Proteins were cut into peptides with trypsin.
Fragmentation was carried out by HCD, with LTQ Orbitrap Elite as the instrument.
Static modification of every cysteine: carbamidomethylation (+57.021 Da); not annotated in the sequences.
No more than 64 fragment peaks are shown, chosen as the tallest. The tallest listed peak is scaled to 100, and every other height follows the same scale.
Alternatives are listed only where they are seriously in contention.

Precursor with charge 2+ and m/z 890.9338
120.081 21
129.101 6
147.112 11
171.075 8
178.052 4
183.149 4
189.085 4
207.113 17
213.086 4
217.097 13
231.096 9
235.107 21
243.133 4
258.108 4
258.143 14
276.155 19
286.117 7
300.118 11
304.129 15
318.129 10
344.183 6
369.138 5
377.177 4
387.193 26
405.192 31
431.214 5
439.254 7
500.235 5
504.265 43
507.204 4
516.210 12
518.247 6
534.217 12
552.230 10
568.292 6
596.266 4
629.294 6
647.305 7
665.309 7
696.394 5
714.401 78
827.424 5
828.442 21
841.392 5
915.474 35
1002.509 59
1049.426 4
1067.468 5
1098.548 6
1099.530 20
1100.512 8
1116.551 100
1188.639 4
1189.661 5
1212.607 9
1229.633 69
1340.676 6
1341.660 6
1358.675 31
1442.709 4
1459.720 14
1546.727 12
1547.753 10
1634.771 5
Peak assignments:
147.112: y1
276.155: y2
405.192: y3
504.265: y4
714.401: y6
828.442: y7
915.474: y8
1002.509: y9
1116.551: y10
1229.633: y11
1358.675: y12
1459.720: y13
235.107: b2
552.230: b5
665.309: b6
1067.468: b10
129.101: y1-H2O
258.143: y2-H2O
696.394: y6-H2O
1098.548: y10-H2O
1099.530: y10-NH3
1212.607: y11-NH3
1340.676: y12-H2O
1341.660: y12-NH3
1442.709: y13-NH3
217.097: b2-H2O
304.129: b3-H2O
534.217: b5-H2O
647.305: b6-H2O
207.113: a2
171.075: internal-ST-H2O
189.085: internal-ST
213.086: internal-TE-H2O
231.096: internal-TE
243.133: internal-EL
300.118: internal-STE-H2O
318.129: internal-STE
344.183: internal-TEL
431.214: internal-STEL
439.254: internal-PIVE
568.292: internal-PIVEE
120.081: imm(F)
Plausible peptides:
  FSSTELNSSNPIVEEK, confident
Theoretical neutral mass: 1779.8527 Da | Precursor mass error: +0.2 ppm | Share of listed intensity explained: 84% | Cleavages seen: 13 of 15 | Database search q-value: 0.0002 | Measured neutral mass: 1779.853 Da | Stretches of unproven order: F1-S2, P11-I12